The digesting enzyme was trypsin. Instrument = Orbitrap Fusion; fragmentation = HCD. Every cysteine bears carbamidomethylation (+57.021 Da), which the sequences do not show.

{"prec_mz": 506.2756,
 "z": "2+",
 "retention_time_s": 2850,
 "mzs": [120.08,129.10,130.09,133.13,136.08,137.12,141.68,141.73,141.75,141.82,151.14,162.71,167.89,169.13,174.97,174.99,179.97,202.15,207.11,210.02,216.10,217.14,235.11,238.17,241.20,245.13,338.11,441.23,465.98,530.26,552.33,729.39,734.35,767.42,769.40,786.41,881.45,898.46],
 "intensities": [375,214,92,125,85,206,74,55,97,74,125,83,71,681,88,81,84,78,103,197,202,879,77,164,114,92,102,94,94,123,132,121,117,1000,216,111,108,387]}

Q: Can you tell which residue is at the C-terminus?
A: That is lysine (K).

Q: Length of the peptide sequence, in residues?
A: Length: 9 residues.

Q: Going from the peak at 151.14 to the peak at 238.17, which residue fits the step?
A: Spacing 87.03 -> serine (S), residue mass 87.03.

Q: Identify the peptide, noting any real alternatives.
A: {"IMSQSQVSK[+4.0251]": "99%"}

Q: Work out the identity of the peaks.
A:
* 133.13 = y1-H2O
* 151.14 = y1
* 216.10 = SQ internal
* 217.14 = a2
* 238.17 = y2
* 245.13 = b2
* 441.23 = y8-NH3++
* 552.33 = y5
* 767.42 = y7
* 898.46 = y8